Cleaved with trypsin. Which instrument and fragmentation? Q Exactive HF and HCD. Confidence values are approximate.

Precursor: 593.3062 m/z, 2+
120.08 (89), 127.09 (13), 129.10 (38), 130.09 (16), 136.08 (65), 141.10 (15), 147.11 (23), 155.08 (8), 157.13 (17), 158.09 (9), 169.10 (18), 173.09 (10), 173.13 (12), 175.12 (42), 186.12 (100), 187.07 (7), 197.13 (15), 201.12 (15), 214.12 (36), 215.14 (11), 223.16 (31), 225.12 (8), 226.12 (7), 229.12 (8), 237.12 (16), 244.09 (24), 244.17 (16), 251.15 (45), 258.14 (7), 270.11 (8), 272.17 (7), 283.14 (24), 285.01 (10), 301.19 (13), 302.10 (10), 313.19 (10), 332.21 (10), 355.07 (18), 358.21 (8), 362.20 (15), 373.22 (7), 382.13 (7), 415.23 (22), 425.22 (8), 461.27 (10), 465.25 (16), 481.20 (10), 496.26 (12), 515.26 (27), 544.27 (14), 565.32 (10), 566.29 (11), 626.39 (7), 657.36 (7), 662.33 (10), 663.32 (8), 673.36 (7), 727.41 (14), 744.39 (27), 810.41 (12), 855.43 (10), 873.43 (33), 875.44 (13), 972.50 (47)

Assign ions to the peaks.
147.11 [y1 +K], 244.17 [y2 +P], 301.19 [y3 +G], 358.21 [y4 +G], 415.23 [y5 +G], 544.27 [y6 +E], 657.36 [y7 +L], 744.39 [y8 +S], 873.43 [y9 +E], 972.50 [y10 +V], 214.12 [b2 +NV], 313.19 [b3 +V], 129.10 [y1-H2O], 130.09 [y1-NH3], 855.43 [y9-H2O], 186.12 [a2], 244.09 [EGG internal]

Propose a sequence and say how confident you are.
NVVESLEGGGPK
ID confidence: 99%